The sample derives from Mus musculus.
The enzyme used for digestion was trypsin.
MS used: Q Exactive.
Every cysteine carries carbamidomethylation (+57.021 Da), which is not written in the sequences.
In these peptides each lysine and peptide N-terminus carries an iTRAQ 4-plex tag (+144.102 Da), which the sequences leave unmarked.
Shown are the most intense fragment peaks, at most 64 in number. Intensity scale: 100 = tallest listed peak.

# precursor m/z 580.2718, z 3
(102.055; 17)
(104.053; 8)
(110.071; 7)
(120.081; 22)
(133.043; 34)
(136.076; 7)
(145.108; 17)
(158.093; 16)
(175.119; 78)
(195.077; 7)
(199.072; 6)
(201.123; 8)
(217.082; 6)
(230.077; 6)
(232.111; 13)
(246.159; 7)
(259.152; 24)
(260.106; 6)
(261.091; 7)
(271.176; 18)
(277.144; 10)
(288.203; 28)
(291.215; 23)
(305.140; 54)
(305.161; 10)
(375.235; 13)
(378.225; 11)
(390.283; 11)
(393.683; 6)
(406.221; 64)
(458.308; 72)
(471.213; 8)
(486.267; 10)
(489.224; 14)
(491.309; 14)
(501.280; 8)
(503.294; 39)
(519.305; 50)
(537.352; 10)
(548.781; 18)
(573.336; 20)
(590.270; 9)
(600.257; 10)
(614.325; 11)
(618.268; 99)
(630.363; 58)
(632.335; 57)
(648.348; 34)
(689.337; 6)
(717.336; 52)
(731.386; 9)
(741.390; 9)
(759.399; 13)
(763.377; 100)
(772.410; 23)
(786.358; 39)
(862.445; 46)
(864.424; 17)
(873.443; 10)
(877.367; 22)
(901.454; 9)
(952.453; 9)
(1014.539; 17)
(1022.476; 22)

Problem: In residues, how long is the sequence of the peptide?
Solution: Length: 13 residues.

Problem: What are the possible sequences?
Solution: CPSEVCVMEQSLR
Conf.: very high

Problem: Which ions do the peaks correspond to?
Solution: 102.055 is Imm-E, 104.053 is Imm-M, 133.043 is Imm-C(cam), 145.108 is tag ion, 158.093 is y1-NH3, 175.119 is y1, 199.072 is internal SE-H2O, 201.123 is internal SL, 217.082 is internal SE, 232.111 is internal VC-CO, 260.106 is internal VC, 261.091 is internal ME, 271.176 is y2-NH3, 277.144 is a1, 288.203 is y2, 305.140 is b1, 375.235 is y3, 471.213 is b3-H2O, 486.267 is y4-NH3, 489.224 is b3, 503.294 is y4, 590.270 is a4, 600.257 is b4-H2O, 614.325 is y5-H2O, 618.268 is b4, 632.335 is y5, 689.337 is a5, 717.336 is b5, 763.377 is y6, 862.445 is y7, 877.367 is b6, 1022.476 is y8